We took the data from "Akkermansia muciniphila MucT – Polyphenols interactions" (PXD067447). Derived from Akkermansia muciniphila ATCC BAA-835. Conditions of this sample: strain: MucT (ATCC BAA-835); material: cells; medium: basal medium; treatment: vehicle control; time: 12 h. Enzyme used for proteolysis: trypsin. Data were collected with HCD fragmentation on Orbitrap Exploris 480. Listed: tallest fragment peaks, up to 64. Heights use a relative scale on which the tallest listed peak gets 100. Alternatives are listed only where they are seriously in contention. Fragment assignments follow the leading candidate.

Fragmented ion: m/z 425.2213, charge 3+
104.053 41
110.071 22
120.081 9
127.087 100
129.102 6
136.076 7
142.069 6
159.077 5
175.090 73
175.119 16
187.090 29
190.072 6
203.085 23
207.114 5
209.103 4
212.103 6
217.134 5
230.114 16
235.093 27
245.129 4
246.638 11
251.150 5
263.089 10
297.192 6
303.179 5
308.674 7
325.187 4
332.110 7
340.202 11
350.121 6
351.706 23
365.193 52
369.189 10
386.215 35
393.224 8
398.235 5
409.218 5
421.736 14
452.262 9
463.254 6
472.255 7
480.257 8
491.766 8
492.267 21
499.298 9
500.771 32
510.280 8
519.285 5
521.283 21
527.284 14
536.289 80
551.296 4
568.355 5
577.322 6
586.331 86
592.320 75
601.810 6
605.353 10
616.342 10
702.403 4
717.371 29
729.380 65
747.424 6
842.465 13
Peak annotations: y1 175.119, y3 393.224, y4 521.283, y5 592.320, y6 729.380, y6++ 365.193, y7 842.465, y7++ 421.736, y8++ 472.255, y9++ 500.771, y10++ 536.289, y11++ 601.810, b2 203.085, y8-H2O++ 463.254, y9-H2O++ 491.766, y10-H2O++ 527.284, a2 175.090, int GT 159.077, int HA 209.103, int AGT-H2O 212.103, int AGT 230.114, int LH 251.150, int GTLH 409.218, immonium M 104.053, immonium H 110.071, immonium F 120.081
Putative IDs:
#1 AMAGTLHAQFAR (confidence 0.99)
PTMs: none; Molecular formula: C55H88N18O15S; Matched intensity: 53%; Protein: ATPase associated with various cellular activities AAA_3 (Amuc_1781, B2UMP3); Neutral mass: 1272.642 Da; Residues whose order the peaks leave open: F10-A11
Probable co-eluting peptide: MMSIPNR, 2+, precursor 424.71. Ions: b2 263.089, b3 350.121, y3 386.215, y4 499.298, y5 586.331, y6 717.371